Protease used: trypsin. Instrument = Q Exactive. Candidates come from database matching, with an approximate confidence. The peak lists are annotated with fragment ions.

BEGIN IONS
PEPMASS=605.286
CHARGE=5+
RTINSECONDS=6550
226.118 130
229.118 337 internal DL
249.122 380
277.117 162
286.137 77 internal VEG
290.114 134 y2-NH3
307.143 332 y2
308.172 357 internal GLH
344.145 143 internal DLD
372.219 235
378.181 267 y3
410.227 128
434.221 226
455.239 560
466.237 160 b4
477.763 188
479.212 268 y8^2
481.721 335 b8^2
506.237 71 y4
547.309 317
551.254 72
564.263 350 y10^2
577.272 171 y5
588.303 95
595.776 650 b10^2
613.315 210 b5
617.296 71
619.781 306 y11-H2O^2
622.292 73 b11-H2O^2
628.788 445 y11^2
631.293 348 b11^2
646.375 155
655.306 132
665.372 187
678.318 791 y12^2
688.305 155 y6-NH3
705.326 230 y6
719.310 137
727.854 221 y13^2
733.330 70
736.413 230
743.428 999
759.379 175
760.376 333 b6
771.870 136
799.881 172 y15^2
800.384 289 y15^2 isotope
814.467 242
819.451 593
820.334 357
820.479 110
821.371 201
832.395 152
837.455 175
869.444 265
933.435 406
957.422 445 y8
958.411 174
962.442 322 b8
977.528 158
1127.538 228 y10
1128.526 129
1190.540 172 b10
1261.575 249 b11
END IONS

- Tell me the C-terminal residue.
  Lysine, symbol K.

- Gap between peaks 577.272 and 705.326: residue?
  The peaks are 128.054 apart, matching glutamine (Q) with residue mass 128.059.

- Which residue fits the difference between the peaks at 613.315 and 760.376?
  The gap comes to 147.061. The residue that fits is phenylalanine (F), residue mass 147.068.

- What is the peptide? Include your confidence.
  KHEAFFSDLDAYGSVVEGLHDQAQAC[Carbamidomethyl]K
Conf.: confident

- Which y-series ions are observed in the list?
  y2, y3, y4, y5, y6, y8, y10, y11, y12, y13 and y15.

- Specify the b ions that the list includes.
  b4, b5, b6, b8, b10 and b11.